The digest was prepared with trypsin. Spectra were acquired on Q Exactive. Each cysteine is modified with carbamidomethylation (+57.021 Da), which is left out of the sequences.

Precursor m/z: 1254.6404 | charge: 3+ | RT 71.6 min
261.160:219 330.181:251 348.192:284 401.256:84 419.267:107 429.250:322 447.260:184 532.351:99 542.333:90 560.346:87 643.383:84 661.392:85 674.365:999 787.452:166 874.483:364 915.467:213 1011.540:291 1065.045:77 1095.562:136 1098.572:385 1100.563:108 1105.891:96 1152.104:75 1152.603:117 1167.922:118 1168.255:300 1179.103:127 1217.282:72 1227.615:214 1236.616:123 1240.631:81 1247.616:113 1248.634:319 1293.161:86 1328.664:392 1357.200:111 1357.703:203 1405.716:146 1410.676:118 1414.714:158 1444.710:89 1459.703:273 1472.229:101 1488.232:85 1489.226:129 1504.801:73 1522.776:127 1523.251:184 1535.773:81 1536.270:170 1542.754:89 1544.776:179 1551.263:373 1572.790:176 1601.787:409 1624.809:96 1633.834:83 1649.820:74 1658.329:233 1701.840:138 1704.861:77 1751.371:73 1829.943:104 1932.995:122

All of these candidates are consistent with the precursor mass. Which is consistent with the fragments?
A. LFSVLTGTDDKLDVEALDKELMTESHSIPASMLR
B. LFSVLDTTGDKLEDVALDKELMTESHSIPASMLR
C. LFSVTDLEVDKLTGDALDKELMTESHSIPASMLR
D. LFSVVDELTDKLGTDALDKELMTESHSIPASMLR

Candidate A.

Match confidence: high, 99%
Peak assignments: 261.160 (b2); 330.181 (b3-H2O); 348.192 (b3); 419.267 (a4); 429.250 (b4-H2O); 447.260 (b4); 532.351 (a5); 542.333 (b5-H2O); 560.346 (b5); 643.383 (b6-H2O); 661.392 (b6); 674.365 (y6); 787.452 (y7); 874.483 (y8); 915.467 (y16^2); 1011.540 (y9); 1065.045 (y19^2); 1095.562 (b20^2); 1098.572 (y10); 1152.104 (b21^2); 1152.603 (b21^2 isotope); 1167.922 (y32^3); 1168.255 (y32^3 isotope); 1179.103 (y21^2); 1227.615 (y11); 1236.616 (y22^2); 1248.634 (p-H2O^3); 1293.161 (y23^2); 1328.664 (y12); 1357.200 (y24^2); 1357.703 (y24^2 isotope); 1405.716 (b13); 1414.714 (y25^2); 1444.710 (b26^2); 1459.703 (y13); 1472.229 (y26^2); 1488.232 (b27^2); 1504.801 (b14); 1535.773 (b28-H2O^2); 1536.270 (b28-NH3^2); 1542.754 (y28-NH3^2); 1544.776 (b28^2); 1551.263 (y28^2); 1572.790 (y14); 1601.787 (y29^2); 1633.834 (b15); 1649.820 (y30-NH3^2); 1658.329 (y30^2); 1701.840 (y15); 1704.861 (b16); 1751.371 (y32^2); 1829.943 (y16); 1932.995 (b18)